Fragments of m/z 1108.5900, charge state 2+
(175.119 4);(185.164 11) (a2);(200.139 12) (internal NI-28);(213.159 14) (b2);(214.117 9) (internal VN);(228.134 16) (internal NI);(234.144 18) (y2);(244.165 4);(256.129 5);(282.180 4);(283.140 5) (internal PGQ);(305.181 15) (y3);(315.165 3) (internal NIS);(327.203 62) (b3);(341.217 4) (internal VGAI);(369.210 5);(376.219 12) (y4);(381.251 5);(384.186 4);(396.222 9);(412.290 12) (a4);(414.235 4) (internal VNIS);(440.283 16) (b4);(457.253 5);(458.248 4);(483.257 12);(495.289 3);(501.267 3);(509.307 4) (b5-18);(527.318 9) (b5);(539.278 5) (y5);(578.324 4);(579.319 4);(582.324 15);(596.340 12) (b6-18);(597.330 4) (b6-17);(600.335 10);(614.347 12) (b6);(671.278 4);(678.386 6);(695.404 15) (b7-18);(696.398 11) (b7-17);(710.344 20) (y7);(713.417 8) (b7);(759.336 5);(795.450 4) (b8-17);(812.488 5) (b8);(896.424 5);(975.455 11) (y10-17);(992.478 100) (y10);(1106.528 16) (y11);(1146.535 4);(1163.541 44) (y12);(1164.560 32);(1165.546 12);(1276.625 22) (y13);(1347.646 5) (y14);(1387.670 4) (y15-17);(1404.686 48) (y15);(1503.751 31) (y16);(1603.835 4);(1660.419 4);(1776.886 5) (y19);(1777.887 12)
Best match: IVNISSVVGAIGNPGQGNYAASK
Estimated confidence: 99%
Mods: none
Formula: C96H158N28O32
Precursor error: +2.6 ppm
From protein: 3-oxoacyl-[acyl-carrier-protein] reductase (fabG, Q5LR56)
Protein's organism: Ruegeria pomeroyi
Neutral mass: 2215.165 Da

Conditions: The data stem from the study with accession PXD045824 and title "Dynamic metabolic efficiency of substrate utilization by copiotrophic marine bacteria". Species listed for the study: Alteromonas macleodii and Ruegeria pomeroyi DSS-3. Conditions of this sample: strain: DSS-3; material: cells; medium: acetate. Proteolysis: trypsin. Instrument of acquisition: Orbitrap Fusion.